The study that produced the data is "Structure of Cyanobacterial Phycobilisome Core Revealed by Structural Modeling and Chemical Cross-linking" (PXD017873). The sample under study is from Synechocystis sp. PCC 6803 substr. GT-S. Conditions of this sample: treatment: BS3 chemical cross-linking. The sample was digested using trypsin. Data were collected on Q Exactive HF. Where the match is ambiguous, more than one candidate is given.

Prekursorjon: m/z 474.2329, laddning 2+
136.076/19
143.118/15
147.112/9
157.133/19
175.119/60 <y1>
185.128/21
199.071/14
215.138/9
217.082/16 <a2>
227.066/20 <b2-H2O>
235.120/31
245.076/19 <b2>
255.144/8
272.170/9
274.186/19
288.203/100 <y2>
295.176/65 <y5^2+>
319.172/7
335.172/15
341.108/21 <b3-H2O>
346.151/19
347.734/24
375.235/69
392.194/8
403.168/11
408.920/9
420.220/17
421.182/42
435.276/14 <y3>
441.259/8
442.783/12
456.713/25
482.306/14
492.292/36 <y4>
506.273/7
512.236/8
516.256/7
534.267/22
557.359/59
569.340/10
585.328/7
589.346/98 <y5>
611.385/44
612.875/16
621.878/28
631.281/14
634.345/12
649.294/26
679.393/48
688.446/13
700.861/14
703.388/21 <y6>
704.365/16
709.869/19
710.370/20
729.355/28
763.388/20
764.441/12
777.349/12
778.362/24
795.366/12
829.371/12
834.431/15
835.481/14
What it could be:
1. EDNPGFLR	0.99
Mods: none
Formula: C41H62N12O14
Precursor mass error: +0.4 ppm
Cleavages seen: 6 of 7
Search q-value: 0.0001
From protein: Sll1762 protein (sll1762, P73643)
Protein's organism: Synechocystis sp.
Order taken from the database: E1-D2